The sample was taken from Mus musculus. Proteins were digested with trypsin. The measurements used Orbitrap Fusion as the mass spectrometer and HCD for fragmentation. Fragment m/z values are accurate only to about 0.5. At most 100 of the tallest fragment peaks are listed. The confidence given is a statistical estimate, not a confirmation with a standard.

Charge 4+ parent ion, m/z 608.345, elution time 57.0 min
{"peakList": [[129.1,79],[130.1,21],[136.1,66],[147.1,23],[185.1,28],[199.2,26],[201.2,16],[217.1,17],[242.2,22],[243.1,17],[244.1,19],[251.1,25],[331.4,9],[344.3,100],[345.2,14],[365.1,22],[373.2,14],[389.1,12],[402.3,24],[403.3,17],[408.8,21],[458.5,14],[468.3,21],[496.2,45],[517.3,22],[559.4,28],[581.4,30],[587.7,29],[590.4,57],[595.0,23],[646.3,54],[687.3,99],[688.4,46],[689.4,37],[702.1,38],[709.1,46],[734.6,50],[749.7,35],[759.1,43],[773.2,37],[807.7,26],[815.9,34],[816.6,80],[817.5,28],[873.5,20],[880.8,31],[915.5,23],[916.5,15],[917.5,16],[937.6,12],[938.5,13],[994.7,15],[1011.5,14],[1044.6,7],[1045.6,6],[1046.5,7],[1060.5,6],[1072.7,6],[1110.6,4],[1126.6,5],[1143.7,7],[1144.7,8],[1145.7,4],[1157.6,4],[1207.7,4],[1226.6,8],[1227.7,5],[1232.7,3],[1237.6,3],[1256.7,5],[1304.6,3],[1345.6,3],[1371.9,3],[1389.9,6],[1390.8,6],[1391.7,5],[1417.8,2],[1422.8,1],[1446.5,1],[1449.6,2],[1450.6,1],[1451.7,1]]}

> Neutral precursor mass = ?
Using (m/z − 1.00728) × 4, the mass is 2429.351 Da.

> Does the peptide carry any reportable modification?
None to report.

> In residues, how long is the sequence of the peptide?
21 amino acid residues.

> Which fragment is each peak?
147.1: y1 +K, 402.3: y3 +VR, 517.3: y4 +D, 646.3: y5 +E, 373.2: y6^2 +V, 816.6: y7 +A, 408.8: y7^2, 915.5: y8 +V, 458.5: y8^2, 1256.7: y11 +ELV, 773.2: y20^3, 185.1: b2 +IA, 917.5: b8, 587.7: b10^2 +KE, 709.1: b12^2 +EL, 129.1: y1-H2O, 1157.6: b10-NH3, 749.7: y19^3 or b13-H2O^2, 817.5: y7 iso1, 916.5: y8 iso1

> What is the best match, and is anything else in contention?
#1 IAKESQFLKEELVVAVEDVRK (0.99)